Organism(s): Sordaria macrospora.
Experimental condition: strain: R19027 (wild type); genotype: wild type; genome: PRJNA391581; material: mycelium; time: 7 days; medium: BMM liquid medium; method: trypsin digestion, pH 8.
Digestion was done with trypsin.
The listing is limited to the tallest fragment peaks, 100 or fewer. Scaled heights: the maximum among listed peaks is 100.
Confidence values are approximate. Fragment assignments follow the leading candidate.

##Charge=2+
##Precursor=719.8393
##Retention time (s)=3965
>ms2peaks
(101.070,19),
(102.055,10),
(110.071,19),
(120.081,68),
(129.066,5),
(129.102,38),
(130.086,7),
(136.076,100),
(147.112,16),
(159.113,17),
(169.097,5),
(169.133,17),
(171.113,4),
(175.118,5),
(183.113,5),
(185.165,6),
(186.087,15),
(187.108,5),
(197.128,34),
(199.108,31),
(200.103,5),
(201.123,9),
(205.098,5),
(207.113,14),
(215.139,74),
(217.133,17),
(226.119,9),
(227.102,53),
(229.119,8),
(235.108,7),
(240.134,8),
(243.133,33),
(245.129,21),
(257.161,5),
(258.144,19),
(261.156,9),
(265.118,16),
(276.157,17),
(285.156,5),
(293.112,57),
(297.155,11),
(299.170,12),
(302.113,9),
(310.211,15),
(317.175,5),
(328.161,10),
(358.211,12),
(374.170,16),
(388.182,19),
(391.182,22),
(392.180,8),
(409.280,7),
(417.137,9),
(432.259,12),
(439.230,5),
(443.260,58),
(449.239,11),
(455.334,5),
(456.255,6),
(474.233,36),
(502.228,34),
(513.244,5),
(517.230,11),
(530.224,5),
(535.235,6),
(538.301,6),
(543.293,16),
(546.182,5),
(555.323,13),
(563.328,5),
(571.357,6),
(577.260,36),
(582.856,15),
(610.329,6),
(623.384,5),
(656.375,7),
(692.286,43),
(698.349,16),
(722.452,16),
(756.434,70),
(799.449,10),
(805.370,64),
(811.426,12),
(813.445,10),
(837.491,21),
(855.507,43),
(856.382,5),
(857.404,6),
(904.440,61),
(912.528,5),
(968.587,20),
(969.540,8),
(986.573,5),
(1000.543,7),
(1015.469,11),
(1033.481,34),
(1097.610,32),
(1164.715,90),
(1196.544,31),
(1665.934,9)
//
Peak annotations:
a1	102.055
y1-18	129.102
y1-17	130.086
Imm-Y	136.076
y1	147.112
a2	215.139
b2	243.133
y2-18	258.144
y2	276.157
int(YEV-18)	374.170
b3-18	388.182
y3	391.182
int(YEV)	392.180
int(DWD)	417.137
b4-18	517.230
int(IDWD)	530.224
b4	535.235
int(DWDE)	546.182
y4	577.260
y5	692.286
y6	805.370
y7	904.440
y8-18	1015.469
y8	1033.481
y9	1196.544
Top candidate: ELYEVIDWDEK (prob. 99%)
Modified residues: none | Molecular formula: C66H95N13O23 | Monoisotopic mass: 1437.6664 Da | Error: -1.6 ppm | Bonds covered: 9 of 10 | Source protein: Vacuolar protein sorting-associated protein (SMACR_09548, A0A8S8ZY54) | Residues: 452-462
Apparently also in the isolation window: VKQAQPFLGQLPEFGAPVIVGQKPAQK [z=4] - y4 443.260, b5 555.323, y5 571.357, y7 756.434, b7 799.449, y8 855.507, b8 912.528, y9 968.587, b10 1097.610, y11 1164.715, y16 1665.934